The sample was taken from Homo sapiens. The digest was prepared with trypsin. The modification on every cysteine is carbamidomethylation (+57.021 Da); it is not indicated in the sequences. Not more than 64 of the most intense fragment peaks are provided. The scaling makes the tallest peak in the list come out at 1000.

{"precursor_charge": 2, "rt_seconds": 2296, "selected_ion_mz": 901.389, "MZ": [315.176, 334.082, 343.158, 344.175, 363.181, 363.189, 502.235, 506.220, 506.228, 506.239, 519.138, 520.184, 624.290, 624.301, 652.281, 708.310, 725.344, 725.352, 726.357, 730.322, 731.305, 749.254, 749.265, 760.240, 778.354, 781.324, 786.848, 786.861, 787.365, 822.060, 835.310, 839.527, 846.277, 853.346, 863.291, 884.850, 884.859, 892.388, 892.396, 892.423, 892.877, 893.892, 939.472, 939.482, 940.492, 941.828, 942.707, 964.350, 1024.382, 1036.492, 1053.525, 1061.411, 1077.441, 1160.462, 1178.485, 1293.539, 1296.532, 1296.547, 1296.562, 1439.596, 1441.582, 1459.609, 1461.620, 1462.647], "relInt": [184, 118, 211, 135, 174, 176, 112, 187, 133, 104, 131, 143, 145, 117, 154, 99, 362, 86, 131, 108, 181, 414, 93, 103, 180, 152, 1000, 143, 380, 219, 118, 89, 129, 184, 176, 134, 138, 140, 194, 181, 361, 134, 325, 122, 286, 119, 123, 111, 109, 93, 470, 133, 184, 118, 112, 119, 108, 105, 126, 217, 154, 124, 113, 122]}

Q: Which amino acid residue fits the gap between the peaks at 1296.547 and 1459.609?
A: Gap of 163.062 observed, consistent with residue mass 163.063 for tyrosine (Y).

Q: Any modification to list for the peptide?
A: Yes: phosphorylation on Y5.

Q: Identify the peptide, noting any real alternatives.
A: NDLYY(+79.97)NTITNFSEK (confidence 0.99)

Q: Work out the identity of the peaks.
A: 343.158 b(3), 363.189 y(3), 506.228 b(4), 520.184 int(LYY(+79.97)), 624.301 y(5), 708.310 y(6)-NH3, 725.344 y(6), 730.322 y(11)++, 749.254 b(5), 778.354 y(12)-NH3++, 786.848 y(12)++, 835.310 a(6), 846.277 b(6)-NH3, 863.291 b(6), 892.388 p-H2O++, 892.877 p-NH3++, 939.482 y(8), 964.350 b(7), 1036.492 y(9)-NH3, 1053.525 y(9), 1077.441 b(8), 1160.462 b(9)-H2O, 1178.485 b(9), 1296.547 y(10), 1439.596 b(11), 1441.582 y(11)-H2O, 1459.609 y(11)

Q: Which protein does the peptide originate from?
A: Helicase-like transcription factor (HLTF, Q14527), residues 268 to 281.

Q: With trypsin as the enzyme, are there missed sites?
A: It has none.

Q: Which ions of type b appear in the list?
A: b3, b4, b5, b6, b7, b8, b9 and b11.